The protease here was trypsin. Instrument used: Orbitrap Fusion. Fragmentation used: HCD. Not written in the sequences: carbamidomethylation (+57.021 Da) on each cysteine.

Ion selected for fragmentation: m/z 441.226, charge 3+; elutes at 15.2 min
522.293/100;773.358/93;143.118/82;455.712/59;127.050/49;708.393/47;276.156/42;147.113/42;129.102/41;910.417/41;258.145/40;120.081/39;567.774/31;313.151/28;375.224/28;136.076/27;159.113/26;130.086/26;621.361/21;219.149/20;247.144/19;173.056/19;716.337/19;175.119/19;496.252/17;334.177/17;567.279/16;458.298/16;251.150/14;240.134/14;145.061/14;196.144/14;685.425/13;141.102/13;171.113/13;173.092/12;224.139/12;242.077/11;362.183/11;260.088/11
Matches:
1. AVQLHGGYGYTR (95%)
2. AVQIHGGYGYTR (5%)
These differ only by I and L, which have the same mass.
Elemental formula: C59H88N18O17; Bond coverage: 6 of 11
Interpreted peaks for the first candidate: 136.076 Imm-Y, 143.118 a2+, 171.113 b2+, 175.119 y1+, 455.712 y8++, 496.252 y4+, 567.279 y10-H2O++, 567.774 y10-NH3++, 716.337 y6+, 773.358 y7+, 910.417 y8+